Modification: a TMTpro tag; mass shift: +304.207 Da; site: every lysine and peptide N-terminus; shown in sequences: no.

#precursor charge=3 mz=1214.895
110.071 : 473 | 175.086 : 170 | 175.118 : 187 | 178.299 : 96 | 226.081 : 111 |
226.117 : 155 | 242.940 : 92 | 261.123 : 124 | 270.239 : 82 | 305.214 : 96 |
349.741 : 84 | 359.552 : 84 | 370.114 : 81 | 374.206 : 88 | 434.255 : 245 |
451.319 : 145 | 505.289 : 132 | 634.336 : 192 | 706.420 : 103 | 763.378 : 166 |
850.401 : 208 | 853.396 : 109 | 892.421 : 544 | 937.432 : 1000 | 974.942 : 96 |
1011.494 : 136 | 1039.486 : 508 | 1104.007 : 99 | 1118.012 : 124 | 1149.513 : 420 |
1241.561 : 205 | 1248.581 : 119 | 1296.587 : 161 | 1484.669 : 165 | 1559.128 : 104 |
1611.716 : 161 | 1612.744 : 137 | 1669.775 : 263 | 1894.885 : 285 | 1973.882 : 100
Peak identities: [(175.12, "y1 +R"), (226.12, "y3^2 +FE"), (850.40, "y8"), (937.43, "y9 +S"), (1149.51, "y11 +PD"), (1296.59, "y12 +F"), (1669.78, "y15 +PYI"), (1894.89, "y17 +PQ"), (434.26, "b1 +E"), (505.29, "b2 +A"), (634.34, "b3 +E"), (763.38, "b4 +E"), (892.42, "b5 +E"), (1039.49, "b6 +F"), (1241.56, "b7 +W[Oxidation]"), (1611.72, "b10 +QNQ"), (1973.88, "b13 +HPQ"), (261.12, "y4-NH3^2"), (1011.49, "a6"), (374.21, "PYI internal"), (110.07, "imm H"), (305.21, "cleaved tag")]
Potential peptides:
1) EAEEEFW[Oxidation]QNQHPQPYIFPDSPGGTSFER (90%)
Modifications: oxidation on W7
Chemical formula: C158[13C]7H229N39[15N]2O53
Backbone bonds with an ion: 16 of 27
Measured neutral mass: 3641.663 Da
Order not shown by the fragments: Q8-Q10, P12-Q13, P14-I16, P18-D19, P21-S25, F26-E27

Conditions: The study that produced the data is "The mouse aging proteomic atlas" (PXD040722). The sample was obtained from Mus musculus. Conditions of this sample: strain: C57BL/6J; genotype: wild type; mixed in run: ages 6, 15, 24 and 30 months. The sample was digested using trypsin. Measured on Orbitrap Fusion Lumos.